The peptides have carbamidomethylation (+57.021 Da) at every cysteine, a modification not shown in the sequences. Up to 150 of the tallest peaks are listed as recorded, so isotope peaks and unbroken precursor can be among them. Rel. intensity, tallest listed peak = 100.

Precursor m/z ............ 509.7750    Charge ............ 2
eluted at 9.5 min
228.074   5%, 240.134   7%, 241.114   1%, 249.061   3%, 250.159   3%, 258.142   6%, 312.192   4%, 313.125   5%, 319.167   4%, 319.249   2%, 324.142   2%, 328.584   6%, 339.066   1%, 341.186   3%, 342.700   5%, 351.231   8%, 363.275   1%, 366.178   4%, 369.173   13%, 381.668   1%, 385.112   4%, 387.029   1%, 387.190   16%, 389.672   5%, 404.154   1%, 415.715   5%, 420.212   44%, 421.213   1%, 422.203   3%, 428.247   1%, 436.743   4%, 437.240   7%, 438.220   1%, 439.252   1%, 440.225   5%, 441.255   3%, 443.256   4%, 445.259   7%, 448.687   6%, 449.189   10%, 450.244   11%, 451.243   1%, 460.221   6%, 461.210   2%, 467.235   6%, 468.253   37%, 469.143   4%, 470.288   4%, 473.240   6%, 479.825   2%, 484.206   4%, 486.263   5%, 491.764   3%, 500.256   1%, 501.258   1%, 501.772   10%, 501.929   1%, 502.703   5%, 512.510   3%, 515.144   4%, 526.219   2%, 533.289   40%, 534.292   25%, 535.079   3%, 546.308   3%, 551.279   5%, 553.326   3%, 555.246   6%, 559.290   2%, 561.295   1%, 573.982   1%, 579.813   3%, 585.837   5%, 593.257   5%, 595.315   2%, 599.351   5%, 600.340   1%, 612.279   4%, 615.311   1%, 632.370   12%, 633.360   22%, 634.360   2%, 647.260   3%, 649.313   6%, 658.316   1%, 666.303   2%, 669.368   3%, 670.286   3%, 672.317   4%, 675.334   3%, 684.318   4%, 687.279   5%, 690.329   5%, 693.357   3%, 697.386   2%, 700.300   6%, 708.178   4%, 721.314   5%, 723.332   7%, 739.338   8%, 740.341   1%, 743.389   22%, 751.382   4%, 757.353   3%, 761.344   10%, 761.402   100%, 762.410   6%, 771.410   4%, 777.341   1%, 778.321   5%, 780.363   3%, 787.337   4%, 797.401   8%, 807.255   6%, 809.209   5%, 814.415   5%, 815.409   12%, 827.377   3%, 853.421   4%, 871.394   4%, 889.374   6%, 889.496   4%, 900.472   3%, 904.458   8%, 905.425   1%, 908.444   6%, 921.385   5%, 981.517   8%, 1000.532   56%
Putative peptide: EKEVITDGK [confident, 99%]
Calculated mass: 1017.5342 Da
Precursor error: +1.2 ppm
Explained intensity: 44%
Protein match: Acetyl esterase/lipase (SAMN05444388_10722, A0A1M5QG71)
Position in protein: 46-54
Organism: Flavobacterium johnsoniae
Neutral mass: 1017.535 Da
Order not fixed by the main ion series: G8-K9
Identified fragments: 319.167 y3; 420.212 y4; 533.289 y5; 632.370 y6; 761.402 y7; 889.496 y8; 445.259 y8 2+; 258.142 b2; 387.190 b3; 486.263 b4; 599.351 b5; 815.409 b7; 743.389 y7-H2O; 436.743 y8-NH3 2+; 240.134 b2-H2O; 369.173 b3-H2O; 468.253 b4-H2O; 797.401 b7-H2O; 443.256 int EVIT; 421.213 y4 iso1; 534.292 y5 iso1; 762.410 y7 iso1

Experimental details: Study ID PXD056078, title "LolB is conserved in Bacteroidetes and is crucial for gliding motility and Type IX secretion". The sample originates from Flavobacterium johnsoniae. Digestion protease: trypsin. What were the spectra measured on? timsTOF Pro.